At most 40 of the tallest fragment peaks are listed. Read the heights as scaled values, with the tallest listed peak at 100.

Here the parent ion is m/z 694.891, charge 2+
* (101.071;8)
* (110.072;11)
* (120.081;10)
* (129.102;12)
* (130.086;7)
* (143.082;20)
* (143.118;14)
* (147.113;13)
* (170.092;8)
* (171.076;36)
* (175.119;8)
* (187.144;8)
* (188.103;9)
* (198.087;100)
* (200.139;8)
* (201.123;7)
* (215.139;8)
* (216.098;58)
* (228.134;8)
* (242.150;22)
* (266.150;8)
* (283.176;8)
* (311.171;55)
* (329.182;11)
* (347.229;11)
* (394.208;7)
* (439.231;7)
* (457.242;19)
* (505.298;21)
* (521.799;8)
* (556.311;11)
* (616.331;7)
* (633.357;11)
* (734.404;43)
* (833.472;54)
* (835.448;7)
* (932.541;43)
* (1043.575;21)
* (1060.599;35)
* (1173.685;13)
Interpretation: (cam)-GTIQVVTQGTSLK
Posterior probability: 65%
Alternative assignments: none in contention
Matched peaks: y(1)+ +K = 147.113; y(3)+ +SL = 347.229; y(5)+ +GT = 505.298; y(6)+ +Q = 633.357; y(7)+ +T = 734.404; y(8)+ +V = 833.472; y(9)+ +V = 932.541; y(10)+ +Q = 1060.599; y(11)+ +I = 1173.685; b(2)+ +(cam)-GT = 216.098; b(3)+ +I = 329.182; b(4)+ +Q = 457.242; b(5)+ +V = 556.311; y(1)-H2O+ = 129.102; y(1)-NH3+ = 130.086; y(6)-NH3+ = 616.331; y(10)-NH3+ = 1043.575; y(10)-H2O++ = 521.799; b(2)-H2O+ = 198.087; b(3)-H2O+ = 311.171; b(4)-H2O+ = 439.231; a(2)+ = 188.103; internal TI-CO = 187.144; internal QV-CO = 200.139; internal VT = 201.123; internal TI = 215.139; internal QV = 228.134; internal IQ = 242.150; immonium Q = 101.071

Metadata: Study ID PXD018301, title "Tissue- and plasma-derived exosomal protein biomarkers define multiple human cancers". The study's record names Homo sapiens and Mus musculus. The study profiles the proteome of exosomes and exomeres from cancer cell lines, tissue explants, plasma and other bodily fluids to find pan-exosome markers and cancer-specific exosomal protein biomarkers. Recorded for this sample: strain: 4T1 (breast cancer cell line); material: exosomes from cell culture supernatant; extract: sequential ultracentrifugation, tryptic digest. Peptides were produced with trypsin as the protease. The experiment used HCD for fragmentation.